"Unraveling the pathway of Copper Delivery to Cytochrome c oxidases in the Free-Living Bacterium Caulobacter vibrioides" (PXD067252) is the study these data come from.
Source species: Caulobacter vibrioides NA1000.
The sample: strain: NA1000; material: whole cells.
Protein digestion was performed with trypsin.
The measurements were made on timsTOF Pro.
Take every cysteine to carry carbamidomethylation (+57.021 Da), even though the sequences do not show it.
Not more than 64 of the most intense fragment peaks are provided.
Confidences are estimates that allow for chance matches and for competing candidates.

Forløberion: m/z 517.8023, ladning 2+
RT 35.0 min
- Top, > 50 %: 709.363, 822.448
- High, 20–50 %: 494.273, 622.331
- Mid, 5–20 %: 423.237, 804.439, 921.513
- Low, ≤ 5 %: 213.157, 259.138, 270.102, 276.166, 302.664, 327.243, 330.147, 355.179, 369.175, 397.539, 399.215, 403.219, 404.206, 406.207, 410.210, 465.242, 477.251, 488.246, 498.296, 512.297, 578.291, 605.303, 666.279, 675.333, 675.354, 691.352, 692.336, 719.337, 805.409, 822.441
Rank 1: LVLSQAFTR
Reliability: confident
Not ruled out: none
Mods: none
Monoisotopic mass: 1033.5920 Da
Mass error: -1.9 ppm
Bond coverage: 7 of 8
Protein: DNA-binding transcriptional regulator NtrC (ntrC, A0A0H3C8A1)
Measured neutral mass: 1033.590 Da
Interpreted peaks: y(2) at 276.166, y(3) at 423.237, y(4) at 494.273, y(5) at 622.331, y(6) at 709.363, y(6)(2+) at 355.179, y(7) at 822.448, y(8) at 921.513, b(2) at 213.157, y(2)-NH3 at 259.138, y(3)-NH3 at 406.207, y(4)-NH3 at 477.251, y(5)-NH3 at 605.303, y(5)-H2O(2+) at 302.664, y(6)-H2O at 691.352, y(6)-NH3 at 692.336, y(7)-H2O at 804.439, y(7)-NH3 at 805.409, y(7)-NH3(2+) at 403.219